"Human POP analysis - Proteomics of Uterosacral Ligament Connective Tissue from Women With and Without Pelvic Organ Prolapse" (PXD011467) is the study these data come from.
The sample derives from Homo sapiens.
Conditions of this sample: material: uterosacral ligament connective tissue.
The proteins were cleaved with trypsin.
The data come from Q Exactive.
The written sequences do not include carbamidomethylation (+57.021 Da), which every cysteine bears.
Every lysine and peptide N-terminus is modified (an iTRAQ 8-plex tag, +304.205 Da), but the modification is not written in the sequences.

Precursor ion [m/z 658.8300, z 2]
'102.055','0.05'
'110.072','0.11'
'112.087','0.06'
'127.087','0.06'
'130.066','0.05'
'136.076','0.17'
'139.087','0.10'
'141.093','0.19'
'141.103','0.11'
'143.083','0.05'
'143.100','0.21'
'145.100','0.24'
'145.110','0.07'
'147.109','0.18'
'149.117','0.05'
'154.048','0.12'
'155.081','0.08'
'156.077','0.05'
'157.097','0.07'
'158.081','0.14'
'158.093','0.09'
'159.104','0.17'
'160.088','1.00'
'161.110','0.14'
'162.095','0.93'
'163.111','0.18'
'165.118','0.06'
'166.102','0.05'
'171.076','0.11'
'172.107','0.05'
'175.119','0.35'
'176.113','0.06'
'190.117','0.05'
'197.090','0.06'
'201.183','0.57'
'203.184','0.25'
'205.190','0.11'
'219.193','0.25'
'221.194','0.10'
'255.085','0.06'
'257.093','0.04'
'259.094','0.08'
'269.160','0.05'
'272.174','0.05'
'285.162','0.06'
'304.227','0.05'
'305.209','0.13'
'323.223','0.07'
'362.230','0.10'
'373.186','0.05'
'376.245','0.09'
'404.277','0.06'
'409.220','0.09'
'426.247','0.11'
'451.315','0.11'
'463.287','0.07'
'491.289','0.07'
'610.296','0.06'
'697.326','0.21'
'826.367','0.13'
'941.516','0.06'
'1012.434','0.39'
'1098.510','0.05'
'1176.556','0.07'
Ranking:
1. WESGYNTR [90%]
Mods: only the fixed ones; Calculated monoisotopic mass: 1315.6464 Da; Precursor error: -0.7 ppm; Share of listed intensity explained: 14%; Bond coverage: 4 of 7; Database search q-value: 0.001; Order not fixed by the main ion series: G4-T7
Assigned peaks:
- 102.06: imm. E
- 112.09: imm. R-NH3
- 136.08: imm. Y
- 158.09: y1-NH3
- 175.12: y1
- 373.19: y3-NH3
- 491.29: b1
- 610.30: y5
- 697.33: y6
- 826.37: y7